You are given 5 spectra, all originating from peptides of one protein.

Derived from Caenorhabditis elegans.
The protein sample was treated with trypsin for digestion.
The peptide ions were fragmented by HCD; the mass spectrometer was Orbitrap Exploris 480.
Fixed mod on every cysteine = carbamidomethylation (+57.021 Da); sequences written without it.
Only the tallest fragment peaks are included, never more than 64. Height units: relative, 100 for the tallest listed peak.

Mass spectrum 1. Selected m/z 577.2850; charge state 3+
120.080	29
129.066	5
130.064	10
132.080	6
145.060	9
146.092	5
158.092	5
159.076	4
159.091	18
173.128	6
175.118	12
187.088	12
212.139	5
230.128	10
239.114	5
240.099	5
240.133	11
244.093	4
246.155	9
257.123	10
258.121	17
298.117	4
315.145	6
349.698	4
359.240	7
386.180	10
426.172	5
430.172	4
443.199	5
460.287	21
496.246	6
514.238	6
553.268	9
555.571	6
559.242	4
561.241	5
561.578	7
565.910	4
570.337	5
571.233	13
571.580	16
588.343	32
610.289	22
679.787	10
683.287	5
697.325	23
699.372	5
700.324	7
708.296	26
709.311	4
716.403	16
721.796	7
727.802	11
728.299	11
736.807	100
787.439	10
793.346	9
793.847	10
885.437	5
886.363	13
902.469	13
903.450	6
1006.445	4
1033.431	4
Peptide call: AWQQWQDAQQTLAR - almost certain
Annotation: [(175.118, "y1+ +R"), (246.155, "y2+ +A"), (359.240, "y3+ +L"), (460.287, "y4+ +T"), (588.343, "y5+ +Q"), (716.403, "y6+ +Q"), (787.439, "y7+ +A"), (902.469, "y8+ +D"), (258.121, "b2+ +AW"), (386.180, "b3+ +Q"), (514.238, "b4+ +Q"), (700.324, "b5+ +W"), (158.092, "y1-NH3+"), (570.337, "y5-H2O+"), (699.372, "y6-NH3+"), (349.698, "y6-H2O++"), (885.437, "y8-NH3+"), (683.287, "b5-NH3+"), (230.128, "a2+"), (430.172, "int(WQD)"), (443.199, "int(WQQ)"), (159.091, "immonium W")]

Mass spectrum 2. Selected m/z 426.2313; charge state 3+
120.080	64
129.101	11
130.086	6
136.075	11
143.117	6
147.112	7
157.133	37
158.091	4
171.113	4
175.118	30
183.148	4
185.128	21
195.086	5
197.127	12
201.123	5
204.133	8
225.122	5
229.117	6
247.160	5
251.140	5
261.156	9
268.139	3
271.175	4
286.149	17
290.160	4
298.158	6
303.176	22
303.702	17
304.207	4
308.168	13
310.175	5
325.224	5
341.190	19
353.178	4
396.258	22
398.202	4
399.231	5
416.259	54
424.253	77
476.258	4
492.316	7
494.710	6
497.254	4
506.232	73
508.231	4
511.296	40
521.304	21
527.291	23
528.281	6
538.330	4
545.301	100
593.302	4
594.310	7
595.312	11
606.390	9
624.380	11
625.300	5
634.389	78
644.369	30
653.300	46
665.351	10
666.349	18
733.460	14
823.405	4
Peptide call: RFSDFLGLHGK - almost certain
Annotation: [(147.112, "y1+ +K"), (204.133, "y2+ +G"), (341.190, "y3+ +H"), (511.296, "y5+ +GL"), (624.380, "y6+ +L"), (506.232, "b4+"), (653.300, "b5+ +F"), (823.405, "b7+ +LG"), (129.101, "y1-H2O+"), (130.086, "y1-NH3+"), (308.168, "int(GLH)"), (120.080, "immonium F")]

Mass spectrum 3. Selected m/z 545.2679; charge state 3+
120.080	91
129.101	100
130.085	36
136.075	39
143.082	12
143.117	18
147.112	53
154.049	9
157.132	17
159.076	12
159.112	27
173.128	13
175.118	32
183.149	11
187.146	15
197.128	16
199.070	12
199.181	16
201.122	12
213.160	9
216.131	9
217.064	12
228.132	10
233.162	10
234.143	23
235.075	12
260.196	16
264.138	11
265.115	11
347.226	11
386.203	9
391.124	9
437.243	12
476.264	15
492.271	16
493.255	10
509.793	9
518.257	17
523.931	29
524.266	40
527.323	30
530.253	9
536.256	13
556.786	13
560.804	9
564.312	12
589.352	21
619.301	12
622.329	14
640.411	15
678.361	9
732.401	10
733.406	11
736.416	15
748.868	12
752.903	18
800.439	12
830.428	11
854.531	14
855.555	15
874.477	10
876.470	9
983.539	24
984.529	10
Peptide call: M(+15.99)DQLEQHFIELSK - almost certain
Annotation: [(147.112, "y1+ +K"), (234.143, "y2+ +S"), (347.226, "y3+ +L"), (476.264, "y4+ +E"), (589.352, "y5+ +I"), (736.416, "y6+ +F"), (437.243, "y7++ +H"), (622.329, "y10++ +LEQ"), (391.124, "b3+ +M(+15.99)DQ"), (129.101, "y1-H2O+"), (130.085, "y1-NH3+"), (216.131, "y2-H2O+"), (492.271, "y8-H2O++"), (556.786, "y9-H2O++"), (199.070, "b2-CH4SO+"), (235.075, "a2+"), (523.931, "prec-CH4SO+++"), (120.080, "immonium F"), (524.266, "prec-CH4SO+++ iso1")]

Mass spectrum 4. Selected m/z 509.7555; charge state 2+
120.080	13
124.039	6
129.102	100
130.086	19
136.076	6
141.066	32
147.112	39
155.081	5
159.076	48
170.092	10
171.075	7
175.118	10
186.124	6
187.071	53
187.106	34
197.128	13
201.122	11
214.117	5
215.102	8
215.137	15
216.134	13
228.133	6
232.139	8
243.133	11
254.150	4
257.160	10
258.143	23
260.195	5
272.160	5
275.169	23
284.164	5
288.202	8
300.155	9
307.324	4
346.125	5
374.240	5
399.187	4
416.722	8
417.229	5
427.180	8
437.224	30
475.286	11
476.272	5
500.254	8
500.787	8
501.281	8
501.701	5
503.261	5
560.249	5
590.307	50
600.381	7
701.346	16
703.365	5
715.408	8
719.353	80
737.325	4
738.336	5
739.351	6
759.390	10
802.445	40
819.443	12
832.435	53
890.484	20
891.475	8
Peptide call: GEIEDTVQK - almost certain
Annotation: [(147.112, "y1+ +K"), (275.169, "y2+ +Q"), (374.240, "y3+ +V"), (475.286, "y4+ +T"), (590.307, "y5+ +D"), (719.353, "y6+ +E"), (832.435, "y7+ +I"), (416.722, "y7++"), (187.071, "b2+ +GE"), (300.155, "b3+ +I"), (129.102, "y1-H2O+"), (130.086, "y1-NH3+"), (257.160, "y2-H2O+"), (258.143, "y2-NH3+"), (701.346, "y6-H2O+"), (159.076, "a2+"), (272.160, "a3+"), (201.122, "int(TV)"), (215.137, "int(EI-CO)"), (228.133, "int(VQ)"), (243.133, "int(EI)"), (346.125, "int(EDT)")]

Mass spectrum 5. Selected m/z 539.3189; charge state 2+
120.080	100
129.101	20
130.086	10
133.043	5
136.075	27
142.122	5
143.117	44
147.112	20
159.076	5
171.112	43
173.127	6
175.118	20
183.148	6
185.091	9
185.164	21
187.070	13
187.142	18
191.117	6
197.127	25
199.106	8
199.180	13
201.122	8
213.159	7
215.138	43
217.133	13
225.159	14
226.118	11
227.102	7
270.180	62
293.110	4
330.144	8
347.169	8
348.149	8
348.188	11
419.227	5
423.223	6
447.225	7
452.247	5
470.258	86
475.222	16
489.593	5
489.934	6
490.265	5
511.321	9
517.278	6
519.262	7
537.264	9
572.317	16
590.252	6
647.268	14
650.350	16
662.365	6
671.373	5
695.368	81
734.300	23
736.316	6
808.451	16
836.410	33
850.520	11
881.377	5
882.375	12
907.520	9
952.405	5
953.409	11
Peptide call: GIVIPQPPEK - almost certain
Annotation: [(147.112, "y1+ +K"), (470.258, "y4+ +PPE"), (695.368, "y6+ +PQ"), (348.188, "y6++"), (808.451, "y7+ +I"), (907.520, "y8+ +V"), (171.112, "b2+ +GI"), (270.180, "b3+ +V"), (129.101, "y1-H2O+"), (130.086, "y1-NH3+"), (452.247, "y4-H2O+"), (143.117, "a2+")]

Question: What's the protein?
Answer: PX domain-containing protein (snx-1, Q9GYJ9).

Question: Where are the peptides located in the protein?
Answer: RFSDFLGLHGK (132-142), GIVIPQPPEK (151-160), AWQQWQDAQQTLAR (363-376), GEIEDTVQK (400-408), MDQLEQHFIELSK (409-421).

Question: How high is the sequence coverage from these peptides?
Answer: 57 of the 472 residues, or 12%.